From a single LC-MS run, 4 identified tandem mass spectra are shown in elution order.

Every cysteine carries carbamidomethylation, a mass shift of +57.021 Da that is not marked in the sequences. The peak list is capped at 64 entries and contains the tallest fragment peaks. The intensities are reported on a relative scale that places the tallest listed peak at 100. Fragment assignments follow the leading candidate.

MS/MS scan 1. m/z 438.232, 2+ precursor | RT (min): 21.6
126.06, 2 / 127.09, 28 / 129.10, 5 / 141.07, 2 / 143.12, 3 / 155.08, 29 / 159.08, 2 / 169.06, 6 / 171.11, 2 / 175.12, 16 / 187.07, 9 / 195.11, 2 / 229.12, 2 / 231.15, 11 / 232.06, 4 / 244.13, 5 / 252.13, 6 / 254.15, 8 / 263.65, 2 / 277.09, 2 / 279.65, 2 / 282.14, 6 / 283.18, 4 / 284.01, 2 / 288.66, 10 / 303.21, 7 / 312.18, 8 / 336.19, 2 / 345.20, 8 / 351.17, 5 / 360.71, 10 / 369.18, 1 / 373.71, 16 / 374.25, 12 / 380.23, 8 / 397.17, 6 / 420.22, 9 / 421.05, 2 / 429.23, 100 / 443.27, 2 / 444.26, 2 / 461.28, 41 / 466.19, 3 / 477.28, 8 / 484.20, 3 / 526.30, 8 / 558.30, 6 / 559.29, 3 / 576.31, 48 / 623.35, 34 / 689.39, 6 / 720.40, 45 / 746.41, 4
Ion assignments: 143.12 int(GL-CO); 159.08 a2; 169.06 b2-H2O; 171.11 int(GL); 175.12 y1; 187.07 b2; 229.12 int(LD); 231.15 y4++; 279.65 y5-H2O++; 282.14 b3-H2O; 288.66 y5++; 303.21 y2; 336.19 y6-H2O++; 345.20 y6++; 373.71 y7++; 374.25 y3; 397.17 b4-H2O; 429.23 p-H2O++; 443.27 y4-H2O; 444.26 y4-NH3; 461.28 y4; 484.20 b5-H2O; 558.30 y5-H2O; 576.31 y5; 689.39 y6; 746.41 y7
Peptide: EGLDSAKR (almost certain, 99%)
Elemental formula: C35H62N12O14 | Measured neutral mass: 874.449 Da

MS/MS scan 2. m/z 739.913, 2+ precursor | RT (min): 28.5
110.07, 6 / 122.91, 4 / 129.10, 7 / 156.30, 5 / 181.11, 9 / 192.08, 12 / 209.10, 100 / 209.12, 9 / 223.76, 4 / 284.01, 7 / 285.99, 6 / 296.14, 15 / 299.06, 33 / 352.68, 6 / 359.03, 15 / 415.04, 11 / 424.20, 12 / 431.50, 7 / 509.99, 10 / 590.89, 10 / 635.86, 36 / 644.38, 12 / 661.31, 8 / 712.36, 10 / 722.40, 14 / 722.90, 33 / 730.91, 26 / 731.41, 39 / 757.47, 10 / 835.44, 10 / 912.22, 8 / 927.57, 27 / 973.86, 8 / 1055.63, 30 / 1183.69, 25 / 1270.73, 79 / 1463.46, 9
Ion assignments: 110.07 immonium H; 181.11 a2; 209.10 b2; 296.14 b3; 352.68 b8-H2O++; 424.20 b5; 635.86 y13++; 644.38 y6; 730.91 p-H2O++; 731.41 p-NH3++; 757.47 y7; 835.44 b9; 927.57 y9; 1055.63 y10; 1183.69 y12; 1270.73 y13
Peptide: AHSGAQGLLAAQKAR (highly likely, 90%)
Elemental formula: C62H107N23O19 | Measured neutral mass: 1477.811 Da

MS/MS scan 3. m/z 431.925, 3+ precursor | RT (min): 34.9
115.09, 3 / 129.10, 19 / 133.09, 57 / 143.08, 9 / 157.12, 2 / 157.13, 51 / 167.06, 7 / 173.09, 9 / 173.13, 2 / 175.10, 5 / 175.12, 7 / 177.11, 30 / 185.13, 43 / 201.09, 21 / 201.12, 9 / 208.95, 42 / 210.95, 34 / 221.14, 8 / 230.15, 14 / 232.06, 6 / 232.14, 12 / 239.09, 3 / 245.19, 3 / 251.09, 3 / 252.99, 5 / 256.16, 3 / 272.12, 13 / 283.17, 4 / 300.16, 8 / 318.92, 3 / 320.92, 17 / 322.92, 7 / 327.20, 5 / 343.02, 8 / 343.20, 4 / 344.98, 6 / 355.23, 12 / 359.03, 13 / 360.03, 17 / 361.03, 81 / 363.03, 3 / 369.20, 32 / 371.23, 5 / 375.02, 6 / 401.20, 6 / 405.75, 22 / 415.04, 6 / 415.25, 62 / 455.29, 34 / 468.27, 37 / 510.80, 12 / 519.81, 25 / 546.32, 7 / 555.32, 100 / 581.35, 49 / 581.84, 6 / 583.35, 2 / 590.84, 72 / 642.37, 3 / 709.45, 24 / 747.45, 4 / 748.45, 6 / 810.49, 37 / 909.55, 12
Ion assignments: 115.09 int(AA-CO); 143.08 int(AA); 157.13 a2; 173.09 int(AE-CO); 173.13 int(VT-CO); 175.12 y1; 185.13 b2; 201.09 int(AE); 201.12 int(VT); 230.15 int(TK); 232.14 y2; 256.16 b3; 272.12 int(AAE); 300.16 int(AEV); 355.23 y6++; 369.20 y3; 401.20 int(AEVT); 405.75 y7++; 455.29 y8++; 468.27 y4; 510.80 y9-H2O++; 519.81 y9++; 546.32 y10-H2O++; 555.32 y10++; 581.35 y5; 581.84 y11-H2O++; 590.84 y11++; 709.45 y6; 810.49 y7
Peptide: LAAEVTKLVHGR (almost certain, 99%)
Elemental formula: C57H100N18O16 | Measured neutral mass: 1292.753 Da

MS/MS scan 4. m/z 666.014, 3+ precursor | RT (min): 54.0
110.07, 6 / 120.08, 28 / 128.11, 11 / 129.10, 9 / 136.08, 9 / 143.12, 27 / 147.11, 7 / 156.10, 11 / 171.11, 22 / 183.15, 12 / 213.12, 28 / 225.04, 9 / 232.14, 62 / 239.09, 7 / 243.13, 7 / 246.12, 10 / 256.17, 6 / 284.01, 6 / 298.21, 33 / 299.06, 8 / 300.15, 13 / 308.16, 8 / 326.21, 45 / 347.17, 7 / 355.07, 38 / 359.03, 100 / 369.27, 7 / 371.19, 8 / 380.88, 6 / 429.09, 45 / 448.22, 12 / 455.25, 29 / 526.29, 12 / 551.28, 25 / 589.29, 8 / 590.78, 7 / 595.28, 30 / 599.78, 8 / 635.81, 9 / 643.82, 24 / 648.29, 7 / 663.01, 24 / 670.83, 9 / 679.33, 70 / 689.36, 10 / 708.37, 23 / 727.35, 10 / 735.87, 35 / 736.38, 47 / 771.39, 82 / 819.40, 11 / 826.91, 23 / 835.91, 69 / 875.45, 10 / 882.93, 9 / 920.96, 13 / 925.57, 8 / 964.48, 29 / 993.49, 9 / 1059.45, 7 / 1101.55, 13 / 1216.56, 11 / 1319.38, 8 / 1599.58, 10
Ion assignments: 110.07 immonium H; 120.08 immonium F; 128.11 a1; 143.12 int(GL-CO); 156.10 b1; 171.11 int(GL); 213.12 b2; 232.14 y2; 243.13 int(LE); 256.17 int(ALA); 298.21 a3; 300.15 int(GLE); 326.21 b3; 347.17 y3; 371.19 int(GLEA); 448.22 y4; 455.25 b4; 526.29 b5; 551.28 y9++; 595.28 y5; 599.78 y10-NH3++; 643.82 y11++; 670.83 y12-NH3++; 679.33 y12++; 708.37 y6; 727.35 y13-NH3++; 735.87 y13++; 736.38 y13++ iso1; 771.39 y14++; 819.40 y7-NH3; 826.91 y15-H2O++; 835.91 y15++; 882.93 b16++; 920.96 y17++; 964.48 y8; 1101.55 y9
Peptide: (ac)-LGLEALAANHQQLFTDGR (almost certain, 99%)
Elemental formula: C87H138N26O28 | Measured neutral mass: 1995.020 Da

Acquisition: The sample is from Homo sapiens. Proteolytic enzyme: trypsin. These are HCD spectra.